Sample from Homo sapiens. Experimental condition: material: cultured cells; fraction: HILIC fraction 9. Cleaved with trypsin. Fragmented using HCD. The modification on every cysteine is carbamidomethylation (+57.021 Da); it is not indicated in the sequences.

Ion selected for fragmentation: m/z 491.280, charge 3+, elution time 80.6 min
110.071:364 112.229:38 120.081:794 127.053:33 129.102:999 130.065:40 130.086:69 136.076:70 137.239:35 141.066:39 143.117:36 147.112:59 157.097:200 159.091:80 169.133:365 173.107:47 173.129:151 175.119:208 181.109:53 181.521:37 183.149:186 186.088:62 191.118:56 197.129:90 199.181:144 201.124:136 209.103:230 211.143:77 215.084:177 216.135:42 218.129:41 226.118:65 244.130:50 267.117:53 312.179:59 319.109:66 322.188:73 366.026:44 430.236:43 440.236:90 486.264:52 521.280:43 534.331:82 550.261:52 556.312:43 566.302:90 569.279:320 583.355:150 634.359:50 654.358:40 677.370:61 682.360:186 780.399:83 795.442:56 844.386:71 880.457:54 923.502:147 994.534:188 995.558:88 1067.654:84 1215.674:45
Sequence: [+43.0058]-IIAHAQLLEQHR
Conf.: highly likely, 90%
Elemental formula: C64H106N22O18; Calculated monoisotopic mass: 1470.8055 Da; Matched intensity: 41%; Backbone bonds with an ion: 10 of 11; Measured neutral mass: 1470.818 Da
Fragment matches: 175.12: y1, 312.18: y2, 440.24: y3, 569.28: y4, 682.36: y5, 795.44: y6, 923.50: y7, 994.53: y8, 566.30: y9^2+, 157.10: b1, 677.37: b6, 129.10: a1, 322.19: internal IAH, 110.07: immonium H